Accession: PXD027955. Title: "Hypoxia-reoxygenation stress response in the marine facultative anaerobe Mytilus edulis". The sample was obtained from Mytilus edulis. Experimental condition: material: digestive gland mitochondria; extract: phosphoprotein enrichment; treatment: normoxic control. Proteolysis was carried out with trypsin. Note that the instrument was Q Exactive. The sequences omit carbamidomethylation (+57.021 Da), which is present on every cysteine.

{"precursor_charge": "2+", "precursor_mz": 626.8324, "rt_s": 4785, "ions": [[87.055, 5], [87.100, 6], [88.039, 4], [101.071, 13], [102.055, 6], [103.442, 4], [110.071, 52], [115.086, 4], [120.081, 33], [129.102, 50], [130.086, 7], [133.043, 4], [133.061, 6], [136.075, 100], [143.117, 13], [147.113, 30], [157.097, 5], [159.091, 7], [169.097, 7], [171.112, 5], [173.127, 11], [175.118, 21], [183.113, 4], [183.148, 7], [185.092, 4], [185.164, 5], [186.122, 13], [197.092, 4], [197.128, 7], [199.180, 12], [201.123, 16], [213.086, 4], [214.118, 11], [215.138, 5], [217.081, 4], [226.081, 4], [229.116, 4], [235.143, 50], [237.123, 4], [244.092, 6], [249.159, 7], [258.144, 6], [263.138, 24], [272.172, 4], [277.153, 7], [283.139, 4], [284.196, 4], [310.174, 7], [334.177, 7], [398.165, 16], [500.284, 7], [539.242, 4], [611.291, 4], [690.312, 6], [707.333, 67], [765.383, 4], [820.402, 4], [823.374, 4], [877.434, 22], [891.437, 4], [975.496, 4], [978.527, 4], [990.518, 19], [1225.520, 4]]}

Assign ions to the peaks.
y1 +K at 147.113, y2 +Y at 310.174, y4 +ND at 539.242, y6 +PA at 707.333, y8 +GL at 877.434, y9 +L at 990.518, b2 +VY at 263.138, y1-18 at 129.102, y1-17 at 130.086, y6-17 at 690.312, a2 at 235.143, int LG-28 at 143.117, int PA at 169.097, int LG at 171.112, int YL-28 at 249.159, int YL at 277.153, int PAN at 283.139, int LGL at 284.196, int YLG at 334.177, int PAND at 398.165, immonium N at 87.055, immonium D at 88.039, immonium Y at 136.075

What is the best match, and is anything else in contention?
VYLGLPANDYK
ID confidence: 99%
Alternatives: none close

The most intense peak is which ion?
The signal at m/z 136.075 is annotated immonium Y: the immonium ion of tyrosine.

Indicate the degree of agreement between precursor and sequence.
The mass error is +0.2 ppm, as the calculated m/z is 626.8322.

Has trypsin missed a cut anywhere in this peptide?
No missed sites.

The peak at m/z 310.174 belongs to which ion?
The ion at m/z 310.174 is y2, corresponding to the last 2 residues (YK), charge 1+.